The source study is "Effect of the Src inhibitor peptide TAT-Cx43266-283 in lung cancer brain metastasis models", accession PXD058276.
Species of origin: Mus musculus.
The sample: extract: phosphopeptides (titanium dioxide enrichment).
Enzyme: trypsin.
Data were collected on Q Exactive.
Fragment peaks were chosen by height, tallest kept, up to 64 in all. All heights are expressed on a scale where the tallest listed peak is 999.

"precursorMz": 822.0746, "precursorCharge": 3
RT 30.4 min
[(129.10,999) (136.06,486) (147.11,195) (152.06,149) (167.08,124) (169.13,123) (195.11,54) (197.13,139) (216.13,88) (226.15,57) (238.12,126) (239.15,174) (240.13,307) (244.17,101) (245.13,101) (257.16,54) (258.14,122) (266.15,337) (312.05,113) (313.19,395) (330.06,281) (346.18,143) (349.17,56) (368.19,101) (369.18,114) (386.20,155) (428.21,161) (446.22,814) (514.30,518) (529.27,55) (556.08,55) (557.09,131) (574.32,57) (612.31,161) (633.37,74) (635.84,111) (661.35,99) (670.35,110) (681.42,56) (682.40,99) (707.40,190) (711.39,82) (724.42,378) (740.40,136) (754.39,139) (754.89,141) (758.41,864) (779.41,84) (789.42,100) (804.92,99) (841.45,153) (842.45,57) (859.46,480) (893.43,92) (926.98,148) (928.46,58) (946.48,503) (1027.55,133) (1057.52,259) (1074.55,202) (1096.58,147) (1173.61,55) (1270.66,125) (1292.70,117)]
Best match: KEQKPFTPAS[Phospho]PVQSTPSKPSDK
Probability: 0.98
Elemental formula: C105H171N28O38P | Theoretical neutral mass: 2463.2047 Da | Share of listed intensity explained: 74% | Bond coverage: 15 of 21 | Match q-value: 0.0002 | Protein: Calpastatin (Cast, P51125) | Position in protein: 210-231 | Residues whose order the peaks leave open: K1-E2, P5-F6, P8-A9, S14-P16, S20-D21
Fragment matches: 129.10 is y1-18, 147.11 is y1, 169.13 is int PV-28, 197.13 is int PV, 216.13 is int SK, 226.15 is int KP, 240.13 is b2-18, 245.13 is int PF, 257.16 is int QK, 258.14 is b2, 313.19 is int PSK, 346.18 is int PFT, 349.17 is y3, 368.19 is b3-18, 369.18 is b3-17, 386.20 is b3, 428.21 is y4-18, 446.22 is y4, 514.30 is b4, 529.27 is y10-17^2+, 574.32 is y5, 635.84 is y12^2+, 661.35 is y6, 670.35 is y13-98^2+, 740.40 is b6-18, 754.39 is b14-98^2+, 754.89 is b14-98^2+ isotope, 758.41 is b6, 789.42 is prec-98^3+, 804.92 is b15-98^2+, 841.45 is b7-18, 842.45 is b7-17, 859.46 is b7, 893.43 is b16-18^2+, 926.98 is y18-98^2+, 928.46 is y9-18, 946.48 is y9, 1027.55 is b9, 1057.52 is y10-17, 1074.55 is y10, 1096.58 is b10-98, 1173.61 is y11, 1270.66 is y12, 1292.70 is b12-98